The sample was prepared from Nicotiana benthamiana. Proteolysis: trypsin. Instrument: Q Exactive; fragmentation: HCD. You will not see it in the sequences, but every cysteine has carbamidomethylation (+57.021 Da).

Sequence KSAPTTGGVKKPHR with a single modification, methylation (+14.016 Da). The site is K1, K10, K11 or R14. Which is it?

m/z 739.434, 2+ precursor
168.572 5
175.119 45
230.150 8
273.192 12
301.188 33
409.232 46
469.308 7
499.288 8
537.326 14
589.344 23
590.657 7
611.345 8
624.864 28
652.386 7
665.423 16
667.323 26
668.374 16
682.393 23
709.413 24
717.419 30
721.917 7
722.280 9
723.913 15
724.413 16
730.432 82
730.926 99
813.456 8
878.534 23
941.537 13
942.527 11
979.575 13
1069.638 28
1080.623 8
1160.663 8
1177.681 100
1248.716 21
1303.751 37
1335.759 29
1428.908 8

K1 carries the modification: K[+14.0157]SAPTTGGVKKPHR. b3 at 301.188, y11 at 1177.681 and y13 at 1335.759 can be matched with the modification on K1, but not with it on K10. K1, not K11, is consistent with b3 at 301.188, y11 at 1177.681 and y13 at 1335.759. Putting the modification on K1 matches y1 at 175.119, y3 at 409.232 and y11 at 1177.681; putting it on R14 does not.

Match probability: 0.90
Ions assigned: y1 175.119, b2 230.150, a3 273.192, b3 301.188, y3 409.232, b5 499.288, y4 537.326, y11 2+ 589.344, y12 2+ 624.864, b13 2+ 652.386, y5 665.423, y13 2+ 668.374, p-H2O 2+ 730.432, p-NH3 2+ 730.926, b9 813.456, y8 878.534, b10 941.537, y9 979.575, b11 1069.638, y10 1080.623, y11-NH3 1160.663, y11 1177.681, y12 1248.716, b13 1303.751, y13 1335.759